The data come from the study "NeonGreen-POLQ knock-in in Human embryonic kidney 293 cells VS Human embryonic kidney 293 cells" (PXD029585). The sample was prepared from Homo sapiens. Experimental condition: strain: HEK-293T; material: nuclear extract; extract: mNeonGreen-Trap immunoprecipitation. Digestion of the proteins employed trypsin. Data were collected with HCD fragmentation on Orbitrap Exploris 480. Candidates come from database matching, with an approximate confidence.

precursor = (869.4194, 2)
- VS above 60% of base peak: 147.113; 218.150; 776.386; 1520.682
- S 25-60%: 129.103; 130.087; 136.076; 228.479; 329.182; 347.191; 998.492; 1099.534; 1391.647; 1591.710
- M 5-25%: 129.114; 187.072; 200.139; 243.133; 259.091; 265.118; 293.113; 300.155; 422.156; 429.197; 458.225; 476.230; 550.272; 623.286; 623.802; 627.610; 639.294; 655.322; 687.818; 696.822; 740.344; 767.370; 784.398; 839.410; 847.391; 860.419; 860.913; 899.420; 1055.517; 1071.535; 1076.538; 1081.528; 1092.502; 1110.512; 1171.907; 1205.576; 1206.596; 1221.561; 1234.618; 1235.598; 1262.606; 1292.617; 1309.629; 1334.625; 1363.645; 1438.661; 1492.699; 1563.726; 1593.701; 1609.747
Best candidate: ADLEAQRDVTYEEAK
Certainty: secure, 99%
Not ruled out: n/a
Mods: none
Elemental formula: C73H116N20O29
Mass error: +1.5 ppm
Intensity explained: 86%
Source protein: Ras-related protein Rab-14 (RAB14, P61106)
Neutral mass: 1736.824 Da
Order not fixed by the main ion series: A1-D2, A5-R7
Fragment matches: 147.113: y1; 218.150: y2; 347.191: y3; 476.230: y4; 639.294: y5; 740.344: y6; 839.410: y7; 1309.629: y11; 655.322: y11^2+; 1438.661: y12; 776.386: y13^2+; 187.072: b2; 300.155: b3; 429.197: b4; 784.398: b7; 899.420: b8; 998.492: b9; 1099.534: b10; 550.272: b10^2+; 1262.606: b11; 1391.647: b12; 1520.682: b13; 1591.710: b14; 129.103: y1-18; 130.087: y1-17; 200.139: y2-18; 329.182: y3-18; 458.225: y4-18; 1221.561: y10-17; 1292.617: y11-17; 767.370: b7-17; 1081.528: b10-18; 623.286: b11-17^2+; 687.818: b12-17^2+; 1071.535: a10; 1363.645: a12; 1563.726: a14; 860.419: precursor-18^2+; 860.913: precursor-17^2+; 243.133: int(LE); 259.091: int(EE); 265.118: int(TY); 293.113: int(YE); 422.156: int(YEE); 129.114: imm R; 136.076: imm Y